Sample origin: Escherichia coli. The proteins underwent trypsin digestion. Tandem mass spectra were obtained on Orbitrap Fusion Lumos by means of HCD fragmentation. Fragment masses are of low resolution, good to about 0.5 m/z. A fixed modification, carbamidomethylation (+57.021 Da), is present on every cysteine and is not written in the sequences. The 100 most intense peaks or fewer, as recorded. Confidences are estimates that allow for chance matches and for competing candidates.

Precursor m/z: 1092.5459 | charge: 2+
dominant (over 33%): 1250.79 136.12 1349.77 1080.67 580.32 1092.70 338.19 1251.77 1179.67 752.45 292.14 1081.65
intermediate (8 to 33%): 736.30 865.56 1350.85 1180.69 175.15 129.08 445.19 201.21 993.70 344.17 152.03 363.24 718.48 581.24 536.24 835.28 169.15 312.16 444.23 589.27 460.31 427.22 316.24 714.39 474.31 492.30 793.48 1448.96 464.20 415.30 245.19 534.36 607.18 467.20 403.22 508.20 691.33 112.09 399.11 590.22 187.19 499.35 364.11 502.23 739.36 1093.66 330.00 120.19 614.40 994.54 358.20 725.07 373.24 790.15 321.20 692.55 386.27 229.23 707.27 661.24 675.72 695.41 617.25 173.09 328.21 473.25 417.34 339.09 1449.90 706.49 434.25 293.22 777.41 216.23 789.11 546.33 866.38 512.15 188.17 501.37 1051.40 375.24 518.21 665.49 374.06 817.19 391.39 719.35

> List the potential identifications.
AGYAEDEVVAVSKLGDIEYR, confident, 99%

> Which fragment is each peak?
129.08: b2, 136.12: imm. Y, 175.15: y1, 292.14: b3, 321.20: y2-NH3, 338.19: y2, 363.24: b4, 464.20: a5, 467.20: y3, 474.31: b5-H2O, 492.30: b5, 580.32: y4, 581.24: y4 iso1, 589.27: b6-H2O, 607.18: b6, 695.41: y5, 725.07: y13++, 736.30: b7, 752.45: y6, 835.28: b8, 865.56: y7, 866.38: y7 iso1, 993.70: y8, 994.54: y8 iso1, 1080.67: y9, 1081.65: y9 iso1, 1179.67: y10, 1180.69: y10 iso1, 1250.79: y11, 1251.77: y11 iso1, 1349.77: y12, 1350.85: y12 iso1, 1448.96: y13, 1449.90: y13 iso1

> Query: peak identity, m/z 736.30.
That peak, m/z 736.30, is b7: the first 7 residues (AGYAEDE), charge 1+.

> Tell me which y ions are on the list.
y1, y2, y3, y4, y5, y6, y7, y8, y9, y10, y11, y12 and y13.

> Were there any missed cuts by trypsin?
1 found, after K13.

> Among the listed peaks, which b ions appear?
b2, b3, b4, b5, b6, b7 and b8.